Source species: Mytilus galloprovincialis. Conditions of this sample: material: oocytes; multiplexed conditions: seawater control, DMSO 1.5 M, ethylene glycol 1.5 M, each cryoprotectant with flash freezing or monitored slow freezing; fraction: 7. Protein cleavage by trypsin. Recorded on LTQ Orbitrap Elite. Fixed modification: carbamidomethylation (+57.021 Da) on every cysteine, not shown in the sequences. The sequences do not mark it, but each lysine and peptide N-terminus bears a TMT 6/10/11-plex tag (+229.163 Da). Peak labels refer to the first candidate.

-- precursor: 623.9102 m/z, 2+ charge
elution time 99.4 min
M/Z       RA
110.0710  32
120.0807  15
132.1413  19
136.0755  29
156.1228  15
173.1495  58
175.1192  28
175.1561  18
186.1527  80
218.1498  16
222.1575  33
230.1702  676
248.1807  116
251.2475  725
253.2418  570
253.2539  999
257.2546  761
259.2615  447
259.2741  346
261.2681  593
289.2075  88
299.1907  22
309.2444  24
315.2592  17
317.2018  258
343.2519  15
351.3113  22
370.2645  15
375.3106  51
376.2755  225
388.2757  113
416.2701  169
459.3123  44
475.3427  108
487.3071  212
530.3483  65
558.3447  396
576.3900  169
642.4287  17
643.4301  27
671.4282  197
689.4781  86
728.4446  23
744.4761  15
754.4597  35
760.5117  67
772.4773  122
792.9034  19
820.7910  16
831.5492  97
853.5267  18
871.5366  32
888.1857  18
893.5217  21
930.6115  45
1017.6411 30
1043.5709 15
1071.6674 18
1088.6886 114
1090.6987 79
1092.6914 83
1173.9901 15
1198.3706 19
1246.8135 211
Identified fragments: 376.2755 y1 +K; 475.3427 y2 +V; 576.3900 y3 +T; 689.4781 y4 +L; 760.5117 y5 +A; 831.5492 y6 +A; 930.6115 y7 +V; 317.2018 b1 +S; 416.2701 b2 +V; 487.3071 b3 +A; 558.3447 b4 +A; 671.4282 b5 +L; 772.4773 b6 +T; 871.5366 b7 +V; 754.4597 b6-18; 853.5267 b7-18; 289.2075 a1; 388.2757 a2; 459.3123 a3; 530.3483 a4; 643.4301 a5; 744.4761 a6; 1246.8135 prec; 230.1702 tag ion
Call: SVAALTVK
Estimated probability: 0.99
Lower-ranked matches: n/a
Modified residues: only the fixed ones
Chemical formula: C51[13C]8H105N11[15N]2O15
Calculated monoisotopic mass: 1245.8062 Da
Explained intensity: 38%
Backbone bonds with an ion: 7 of 7
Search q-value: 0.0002
Precursor neutral mass: 1245.806 Da
Order not fixed by the main ion series: none